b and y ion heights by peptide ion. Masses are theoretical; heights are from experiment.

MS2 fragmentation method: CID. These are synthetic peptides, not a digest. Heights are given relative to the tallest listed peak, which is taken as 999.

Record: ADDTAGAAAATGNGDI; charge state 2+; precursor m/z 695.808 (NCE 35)
247.129[12] y_2
302.098[4] b_3
304.150[22] y_3
403.146[35] b_4
418.193[21] y_4
474.183[130] b_5
475.215[170] y_5
531.205[78] b_6
576.262[489] y_6
602.242[749] b_7
647.299[803] y_7
673.279[999] b_8
718.337[946] y_8
744.316[554] b_9
789.374[845] y_9
815.353[575] b_10
860.411[77] y_10
916.401[201] b_11
917.432[299] y_11
973.422[23] b_12
988.469[66] y_12
1087.465[47] b_13
1089.517[16] y_13
1144.487[15] b_14
1204.544[3] y_14
1259.513[96] b_15

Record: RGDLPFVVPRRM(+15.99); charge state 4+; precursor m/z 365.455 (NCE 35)
165.082[1] b_3^2
166.053[3] y_1
192.441[1] y_4^3
214.130[2] b_2
221.624[3] b_4^2
225.464[1] y_5^3
239.631[1] y_3^2
258.487[8] y_6^3
270.150[113] b_5^2
288.158[10] y_4^2
322.154[1] y_2
329.157[157] b_3
337.692[33] y_5^2
339.860[999] y_8^3
343.685[22] b_6^2
379.889[1] b_10^3
387.226[323] y_6^2
393.219[5] b_7^2
415.897[1] y_10^3
431.923[1] b_11^3
442.241[439] b_4
460.760[378] y_7^2
478.255[1] y_3
491.279[1] b_9^2
509.287[251] y_8^2
539.294[9] b_5
569.330[1] b_10^2
686.362[7] b_6
785.430[1] b_7

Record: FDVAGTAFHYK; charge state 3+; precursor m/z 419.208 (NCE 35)
147.113[7] y_1
155.592[1] y_2^2
224.121[1] y_3^2
263.103[267] b_2
297.655[14] y_4^2
310.176[26] y_2
333.174[19] y_5^2
362.171[65] b_3
383.698[20] y_6^2
412.208[175] y_7^2
433.208[14] b_4
447.235[11] y_3
447.727[368] y_8^2
473.725[7] b_9^2
490.230[46] b_5
497.261[999] y_9^2
554.775[404] y_10^2
555.256[404] b_10^2
591.277[5] b_6
594.303[42] y_4
662.314[3] b_7
665.341[25] y_5
766.388[7] y_6
809.383[1] b_8
823.410[34] y_7
894.447[11] y_8

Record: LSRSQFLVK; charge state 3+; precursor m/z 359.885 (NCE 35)
147.113[122] y_1
179.116[6] b_3^2
180.136[5] y_3^2
201.123[27] b_2
222.632[5] b_4^2
246.181[55] y_2
253.670[24] y_4^2
286.661[70] b_5^2
357.224[1] b_3
359.265[3] y_3
360.195[2] b_6^2
361.216[1] y_6^2
416.737[21] b_7^2
439.266[112] y_7^2
444.257[12] b_4
466.272[22] b_8^2
482.782[999] y_8^2
506.334[85] y_4
572.315[32] b_5
634.392[1] y_5
719.383[11] b_6
721.424[2] y_6
832.468[4] b_7

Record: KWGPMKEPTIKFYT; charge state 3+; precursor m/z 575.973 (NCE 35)
235.132[15] b_4^2
283.129[59] y_2
315.182[49] b_2
336.192[13] y_5^2
372.203[12] b_3
429.221[256] b_7^2
430.197[49] y_3
435.242[384] y_7^2
469.256[87] b_4
477.747[91] b_8^2
499.763[89] y_8^2
528.271[108] b_9^2
558.292[775] y_4
563.811[567] y_9^2
600.296[115] b_5
629.331[23] y_10^2
648.860[110] b_11^2
671.376[54] y_5
677.857[106] y_11^2
706.368[400] y_12^2
722.394[136] b_12^2
728.391[304] b_6
772.424[76] y_6
799.408[999] y_13^2
803.926[601] b_13^2
857.434[109] b_7
869.477[314] y_7
954.487[9] b_8
998.519[8] y_8
1126.614[4] y_9
1168.618[28] b_10
1354.708[2] y_11

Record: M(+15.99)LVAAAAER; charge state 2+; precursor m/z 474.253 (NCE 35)
175.119[16] y_1
223.622[1] y_4^2
259.140[1] y_5^2
261.127[371] b_2
294.659[2] y_6^2
304.162[38] y_2
344.193[10] y_7^2
360.195[644] b_3
375.199[86] y_3
400.735[1] y_8^2
431.232[132] b_4
446.236[159] y_4
502.269[65] b_5
517.273[226] y_5
573.307[50] b_6
588.310[999] y_6
644.344[28] b_7
687.378[600] y_7
773.386[18] b_8
800.462[18] y_8

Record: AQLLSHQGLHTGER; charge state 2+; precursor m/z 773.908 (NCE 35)
304.162[6] y_2
313.187[293] b_3
361.183[179] y_3
385.201[59] y_7^2
418.225[22] b_8^2
426.271[55] b_4
449.230[28] y_8^2
462.231[360] y_4
513.303[99] b_5
517.760[342] y_9^2
543.296[68] b_10^2
561.276[384] y_10^2
593.820[42] b_11^2
599.290[663] y_5
617.818[326] y_11^2
622.331[123] b_12^2
650.362[273] b_6
674.360[564] y_12^2
686.852[89] b_13^2
712.374[122] y_6
738.389[315] y_13^2
769.395[280] y_7
778.421[35] b_7
835.442[105] b_8
897.454[888] y_8
948.526[499] b_9
1034.513[770] y_9
1085.585[310] b_10
1121.545[999] y_10
1186.633[135] b_11
1234.629[266] y_11
1243.654[11] b_12
1347.713[106] y_12
1372.697[195] b_13

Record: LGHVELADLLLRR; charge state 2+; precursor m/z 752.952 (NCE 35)
308.172[86] b_3
325.187[1] b_6^2
331.220[10] y_2
393.253[7] y_6^2
407.240[65] b_4
418.219[4] b_8^2
428.772[7] y_7^2
444.304[9] y_3
485.314[17] y_8^2
531.303[5] b_10^2
536.283[111] b_5
549.835[8] y_9^2
557.388[11] y_4
599.369[34] y_10^2
649.367[118] b_6
667.899[148] y_11^2
670.472[999] y_5
696.410[40] y_12^2
720.404[113] b_7
785.499[28] y_6
835.431[795] b_8
856.536[24] y_7
948.515[32] b_9
969.620[60] y_8
1061.599[25] b_10
1098.663[23] y_9
1174.683[22] b_11
1197.731[10] y_10
1330.784[123] b_12
1334.790[2] y_11
1391.812[2] y_12

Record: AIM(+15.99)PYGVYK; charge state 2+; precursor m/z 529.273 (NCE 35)
185.128[79] b_2
310.176[34] y_2
315.168[2] y_5^2
332.164[296] b_3
363.695[1] y_6^2
409.245[5] y_3
429.217[15] b_4
437.212[999] y_7^2
466.266[19] y_4
493.754[40] y_8^2
592.280[13] b_5
629.329[12] y_5
649.301[3] b_6
726.382[880] y_6
748.370[37] b_7
873.417[461] y_7
911.433[16] b_8

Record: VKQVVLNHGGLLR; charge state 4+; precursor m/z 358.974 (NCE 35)
175.119[5] y_1
178.618[1] b_3^2
201.147[2] y_3^2
218.134[1] y_6^3
228.152[20] b_4^2
228.171[20] b_2
229.658[1] y_4^2
256.149[2] y_7^3
258.169[2] y_5^2
277.687[89] b_5^2
288.203[5] y_2
293.843[36] y_8^3
306.855[4] b_8^3
325.863[4] b_9^3
326.698[72] y_6^2
326.866[72] y_9^3
334.229[9] b_6^2
344.870[2] b_10^3
382.565[2] b_11^3
383.720[57] y_7^2
391.250[1] b_7^2
401.287[1] y_3
402.575[4] y_11^3
420.259[1] b_12^3
440.262[999] y_8^2
445.274[83] y_12^3
455.298[100] b_4
458.309[3] y_4
459.780[3] b_8^2
488.290[3] b_9^2
489.796[99] y_9^2
515.330[9] y_5
516.801[4] b_10^2
539.330[2] y_10^2
554.366[11] b_5
573.343[1] b_11^2
603.359[4] y_11^2
652.389[5] y_6
667.407[1] y_12^2
667.450[1] b_6
766.432[1] y_7
781.493[1] b_7

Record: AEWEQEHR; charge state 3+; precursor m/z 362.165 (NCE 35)
156.593[34] y_2^2
201.087[14] b_2
285.143[20] y_4^2
442.704[999] y_6^2
455.688[5] b_7^2
507.225[240] y_7^2
516.209[10] b_4
569.279[94] y_4
644.267[3] b_5
698.322[17] y_5
773.310[2] b_6

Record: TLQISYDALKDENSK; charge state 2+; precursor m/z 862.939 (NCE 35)
343.198[175] b_3
348.188[80] y_3
456.282[97] b_4
477.230[161] y_4
543.314[44] b_5
592.257[378] y_5
635.302[61] y_11^2
689.348[30] b_12^2
691.844[136] y_12^2
706.377[37] b_6
720.352[402] y_6
755.873[431] y_13^2
789.886[12] b_14^2
812.415[74] y_14^2
821.404[111] b_7
833.436[205] y_7
892.441[59] b_8
904.473[520] y_8
1005.525[95] b_9
1019.500[371] y_9
1133.620[24] b_10
1182.564[375] y_10
1248.647[291] b_11
1269.596[999] y_11
1377.690[119] b_12
1382.680[315] y_12
1491.733[71] b_13
1510.738[53] y_13
1578.765[37] b_14